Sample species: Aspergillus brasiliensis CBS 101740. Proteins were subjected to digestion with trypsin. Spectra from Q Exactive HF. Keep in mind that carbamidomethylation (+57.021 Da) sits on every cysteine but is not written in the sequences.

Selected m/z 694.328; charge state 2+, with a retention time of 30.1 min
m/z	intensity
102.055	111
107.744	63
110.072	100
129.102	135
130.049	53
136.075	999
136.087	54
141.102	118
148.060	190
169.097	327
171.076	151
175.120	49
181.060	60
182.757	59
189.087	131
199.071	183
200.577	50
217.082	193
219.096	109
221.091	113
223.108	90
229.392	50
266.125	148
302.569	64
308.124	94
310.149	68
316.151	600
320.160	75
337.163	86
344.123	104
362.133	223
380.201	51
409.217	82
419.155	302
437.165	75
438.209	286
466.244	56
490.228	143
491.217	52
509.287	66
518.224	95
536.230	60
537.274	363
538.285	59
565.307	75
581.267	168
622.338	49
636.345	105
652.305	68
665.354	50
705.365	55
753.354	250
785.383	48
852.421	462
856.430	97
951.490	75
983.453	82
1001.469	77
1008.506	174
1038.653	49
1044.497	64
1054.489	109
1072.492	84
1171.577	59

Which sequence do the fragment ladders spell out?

The uncharged mass of the precursor at m/z 694.328 (2+) is 1386.641 Da.

y fragments, read from the C-terminus, starting with one water and one proton (19.018):
y1 148.060: +129.042 = E
y2 219.096: +71.036 = A
y3 316.151: +97.055 = P
y 581.267: +265.116 = a gap (could be H + Q, in either order)
y 652.305: +71.038 = A
y 753.354: +101.049 = T
y 852.421: +99.067 = V
y 951.490: +99.069 = V
y 1008.506: +57.016 = G
y 1171.577: +163.071 = Y
Between the last y ion and the whole peptide (MH+): 216.07 = a gap (could be D + T, or E + S, in either order)

b series from the N-terminal end, starting value H+ (1.007):
b2 217.082: +216.075 = a gap (could be D + T, or E + S, in either order)
b4 437.165: +220.083 = a gap (could be G + Y, in either order)
b5 536.230: +99.065 = V
b 1001.469: +465.239 = an unread stretch
b 1072.492: +71.023 = A
Going from the last b ion to the whole peptide (MH+ minus water): 297.15 = an unread stretch

Across the two ladders, b 1001.469 to the complement of y 581.267: 194.08 = a gap (could be G + H, in either order)

Combined: [216.075]YGVVTA[194.08]APAE. These steps give only the mass of each gap.

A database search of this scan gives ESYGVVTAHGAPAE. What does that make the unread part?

The gap of 216.075 is ES, calculated 216.075.
The gap of 194.08 is HG, calculated 194.080.
The peptide's calculated mass is 1386.642 Da.

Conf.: secure, 99%
Peaks accounted for: 102.06 (a1); 110.07 (immonium H); 130.05 (y1-H2O); 136.08 (immonium Y); 141.10 (int AP-CO); 148.06 (y1); 169.10 (int AP); 189.09 (a2); 199.07 (b2-H2O); 217.08 (b2); 219.10 (y2); 221.09 (int YG); 266.13 (int AHG); 308.12 (int SYG); 310.15 (int TAH); 316.15 (y3); 320.16 (int YGV); 337.16 (int AHGA); 362.13 (b3-H2O); 409.22 (int VTAH); 419.16 (b4-H2O); 437.17 (b4); 518.22 (b5-H2O); 536.23 (b5); 581.27 (y6); 652.31 (y7); 753.35 (y8); 852.42 (y9); 951.49 (y10); 983.45 (b10-H2O); 1001.47 (b10); 1008.51 (y11); 1054.49 (b11-H2O); 1072.49 (b11); 1171.58 (y12)